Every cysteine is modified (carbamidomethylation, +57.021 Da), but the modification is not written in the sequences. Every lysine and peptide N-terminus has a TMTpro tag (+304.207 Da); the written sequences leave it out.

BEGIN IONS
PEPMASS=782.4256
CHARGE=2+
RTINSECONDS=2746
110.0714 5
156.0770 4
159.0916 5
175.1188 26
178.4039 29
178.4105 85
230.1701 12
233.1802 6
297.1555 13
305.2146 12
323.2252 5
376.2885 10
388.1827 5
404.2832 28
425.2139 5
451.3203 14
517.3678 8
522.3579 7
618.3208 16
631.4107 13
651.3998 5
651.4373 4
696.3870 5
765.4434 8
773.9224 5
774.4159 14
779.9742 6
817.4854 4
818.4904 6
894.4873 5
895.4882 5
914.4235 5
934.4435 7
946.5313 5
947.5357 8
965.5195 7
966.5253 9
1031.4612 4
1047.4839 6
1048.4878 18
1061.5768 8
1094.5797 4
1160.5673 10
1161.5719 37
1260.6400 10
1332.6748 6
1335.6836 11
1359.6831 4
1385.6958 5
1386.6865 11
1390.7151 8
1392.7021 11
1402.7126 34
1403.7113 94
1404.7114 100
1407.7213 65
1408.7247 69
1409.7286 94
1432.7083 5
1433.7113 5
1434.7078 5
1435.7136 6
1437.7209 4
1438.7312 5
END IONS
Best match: VINWENVTER
How sure: 85%
Mods: only the fixed ones
Molecular formula: C63[13C]7H111N17[15N]2O21
Calculated monoisotopic mass: 1562.8377 Da
Precursor mass error: -0.7 ppm
Bonds covered: 6 of 9
From protein: Superoxide dismutase [Mn], mitochondrial (SOD2, P04179)
Position in protein: 207-216
Protein's organism: Homo sapiens
Termini: one end was not made by the enzyme
Interpreted peaks:
175.1188 → y1
618.3208 → y5
1047.4839 → y8
1160.5673 → y9
404.2832 → b1
517.3678 → b2
631.4107 → b3
817.4854 → b4
946.5313 → b5
388.1827 → y3-NH3
376.2885 → a1
159.0916 → Imm-W
305.2146 → cleaved tag

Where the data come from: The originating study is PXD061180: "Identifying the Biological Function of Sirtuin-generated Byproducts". Species sampled: Homo sapiens. The sample: strain: HCT116; material: cell lysate; extract: soluble fraction after 48-58 °C heat gradient; multiplexed treatments: water control, O-acetyl-ADP-ribose, ADP-ribose, nicotinamide, NAD, AMP (1 mM each). The protein sample was treated with trypsin for digestion. Spectra were acquired by HCD fragmentation; the instrument was Orbitrap Fusion Lumos.